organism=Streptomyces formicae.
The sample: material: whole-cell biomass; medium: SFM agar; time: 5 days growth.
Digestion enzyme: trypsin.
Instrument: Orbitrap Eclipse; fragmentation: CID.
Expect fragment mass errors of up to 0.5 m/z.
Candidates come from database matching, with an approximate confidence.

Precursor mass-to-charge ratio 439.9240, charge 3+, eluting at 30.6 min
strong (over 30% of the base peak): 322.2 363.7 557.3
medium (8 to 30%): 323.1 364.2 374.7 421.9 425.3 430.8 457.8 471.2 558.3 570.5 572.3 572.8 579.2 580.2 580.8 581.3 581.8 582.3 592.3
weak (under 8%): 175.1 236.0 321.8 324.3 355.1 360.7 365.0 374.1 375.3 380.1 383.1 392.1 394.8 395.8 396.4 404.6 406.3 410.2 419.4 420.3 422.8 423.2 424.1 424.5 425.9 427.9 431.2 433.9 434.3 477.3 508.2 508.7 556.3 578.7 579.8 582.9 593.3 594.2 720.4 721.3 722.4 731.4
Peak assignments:
- 175.1: y(1) +R
- 471.2: y(4) +PAQ
- 570.5: y(5) +V
- 363.7: y(6) 2+ +R
- 406.3: b(1) +(tmtpro)-T
- 477.3: b(2) +A
- 592.3: b(3) +D
- 374.7: b(4) 2+ +R
- 424.5: b(5) 2+ +V
- 572.3: b(8) 2+ +PAQ
- 593.3: b(3) isotope
Possible sequences: {"(tmtpro)-TADRVPAQR": 0.99}
Modified residues: a TMTpro tag on the N-terminus | Mass error: +1.2 ppm | Matched intensity: 23% | Protein: Cyclic dehypoxanthine futalosine synthase (mqnC, A0A291QE57) | Location: 345-353 | Order taken from the database: P6-Q8